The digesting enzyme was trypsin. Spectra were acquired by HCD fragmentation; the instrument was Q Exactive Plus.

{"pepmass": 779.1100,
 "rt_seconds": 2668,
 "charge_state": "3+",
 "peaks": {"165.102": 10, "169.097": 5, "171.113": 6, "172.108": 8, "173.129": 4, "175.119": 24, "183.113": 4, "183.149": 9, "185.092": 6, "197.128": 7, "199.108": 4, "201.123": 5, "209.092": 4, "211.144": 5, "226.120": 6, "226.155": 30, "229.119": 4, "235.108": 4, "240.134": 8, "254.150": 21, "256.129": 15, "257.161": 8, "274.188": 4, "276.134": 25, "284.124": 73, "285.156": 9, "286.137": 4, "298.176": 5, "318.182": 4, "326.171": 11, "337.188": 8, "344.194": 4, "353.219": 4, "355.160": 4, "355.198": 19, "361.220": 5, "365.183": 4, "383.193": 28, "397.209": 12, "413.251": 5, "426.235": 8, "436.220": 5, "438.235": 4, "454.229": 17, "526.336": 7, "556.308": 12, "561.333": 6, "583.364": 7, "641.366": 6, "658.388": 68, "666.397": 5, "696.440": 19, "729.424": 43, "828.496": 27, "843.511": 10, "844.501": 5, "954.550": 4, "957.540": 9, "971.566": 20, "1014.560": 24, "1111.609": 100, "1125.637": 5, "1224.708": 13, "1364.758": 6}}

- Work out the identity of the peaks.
  y1 +R at 175.119 | y2 +V at 274.188 | y3 +S at 361.220 | y5 +SL at 561.333 | y6 +P at 658.388 | y7 +A at 729.424 | y8 +V at 828.496 | y9 +E at 957.540 | y10 +G at 1014.560 | y11 +P at 1111.609 | y11(2+) at 556.308 | y14 +PGV at 1364.758 | b2 +KQ at 257.161 | b4 +GV at 413.251 | b5 +I at 526.336 | b6 +G at 583.364 | b7 +L at 696.440 | b8 +F at 843.511 | b9 +Q at 971.566 | b11 +PG at 1125.637 | b12 +V at 1224.708 | y3-NH3 at 344.194 | y3-H2O(2+) at 172.108 | y6-NH3 at 641.366 | b2-NH3 at 240.134 | b9-NH3 at 954.550 | AP internal at 169.097 | IG internal at 171.113 | SL-CO internal at 173.129 | SL-H2O internal at 183.113 | PS internal at 185.092 | VP internal at 197.128 | SL internal at 201.123 | QP internal at 226.120 | EV internal at 229.119 | PGV internal at 254.150 | APS internal at 256.129 | FQ internal at 276.134 | PGE internal at 284.124 | QGV internal at 285.156 | PSL internal at 298.176 | GLF internal at 318.182 | VAPS internal at 355.198 | VPGE internal at 383.193 | EVAP internal at 397.209 | PGEVA internal at 454.229

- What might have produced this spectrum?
  #1 KQGVIGLFQPGVPGEVAPSLSVR (99%)

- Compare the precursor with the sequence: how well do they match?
  The calculated m/z is 779.1093, so the error is +0.9 ppm.

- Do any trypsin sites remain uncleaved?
  1 (after K1).